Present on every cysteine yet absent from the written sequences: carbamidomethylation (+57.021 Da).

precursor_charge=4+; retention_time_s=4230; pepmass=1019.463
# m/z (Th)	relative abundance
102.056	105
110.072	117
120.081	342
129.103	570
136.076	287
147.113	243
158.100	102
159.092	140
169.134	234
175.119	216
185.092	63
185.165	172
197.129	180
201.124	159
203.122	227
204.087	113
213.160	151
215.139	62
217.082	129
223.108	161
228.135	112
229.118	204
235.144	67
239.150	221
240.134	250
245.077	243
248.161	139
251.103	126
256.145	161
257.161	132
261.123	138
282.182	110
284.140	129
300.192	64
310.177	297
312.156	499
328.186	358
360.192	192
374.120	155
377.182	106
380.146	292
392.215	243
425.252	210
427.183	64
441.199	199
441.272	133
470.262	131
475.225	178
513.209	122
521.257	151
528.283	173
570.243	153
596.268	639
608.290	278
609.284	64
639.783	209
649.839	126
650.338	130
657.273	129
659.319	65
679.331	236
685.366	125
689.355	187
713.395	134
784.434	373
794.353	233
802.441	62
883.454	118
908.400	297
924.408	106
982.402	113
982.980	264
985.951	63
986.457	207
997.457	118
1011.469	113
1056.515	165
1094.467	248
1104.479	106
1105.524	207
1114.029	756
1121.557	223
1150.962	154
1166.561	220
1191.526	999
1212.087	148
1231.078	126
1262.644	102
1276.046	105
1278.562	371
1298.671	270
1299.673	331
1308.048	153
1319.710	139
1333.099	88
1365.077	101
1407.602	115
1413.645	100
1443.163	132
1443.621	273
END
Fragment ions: y1+ +K 147.113; y2+ +T 248.161; y4+ +GS 392.215; y5+ +E 521.257; y6+ +S 608.290; y7+ +A 679.331; y8+ +D 794.353; y9+ +N 908.400; y10+ +W 1094.467; y11+ +P 1191.526; y11++ 596.268; y12+ +S 1278.562; y12++ 639.783; y13+ +E 1407.602; y17++ 924.408; b2+ +KQ 257.161; b4+ +PA 425.252; b6+ +PY 685.366; b7+ +V 784.434; b12+ 1319.710; b18++ 982.980; b19++ +F 1056.515; b20++ +D 1114.029; b22++ +PV 1212.087; y1-H2O+ 129.103; y3-H2O++ 159.092; b2-H2O+ 239.150; b2-NH3+ 240.134; b2-H2O++ 120.081; b20-NH3++ 1105.524; internal-VP-CO 169.134; internal-SP 185.092; internal-VP 197.129; internal-IS 201.124; internal-TI 215.139; internal-DT 217.082; internal-DE 245.077; internal-PW-CO 256.145; internal-PY 261.123; internal-PW 284.140; internal-DPV 312.156; internal-PYV 360.192; internal-DEE 374.120; internal-DPVD 427.183; internal-PVDE 441.199; internal-PWND 513.209; internal-PAPYV 528.283; internal-PVDEE 570.243; internal-PVDEES 657.273; imm E 102.056; imm H 110.072; imm Y 136.076
Proposed peptides:
* KQPAPYVPTISHPMDTSNFDPVDEESPWNDASEGSTK selected as M+1	high, 90%
Modifications: none
Calculated monoisotopic mass: 4072.8273 Da
Share of listed intensity explained: 63%
Protein match: Serine/threonine-protein kinase LATS2 (LATS2, Q9NRM7)
Residues the ladder does not order: K1-Q2, P3-A4, P5-Y6, P8-H12, P13-N18, P21-V22, D23-E24, G34-S35

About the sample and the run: This sample is of Homo sapiens origin. Recorded for this sample: material: kidney tissue; method: LC-MS/MS, Q Exactive HF. Cleavage enzyme: trypsin. Tandem mass spectra were obtained by HCD.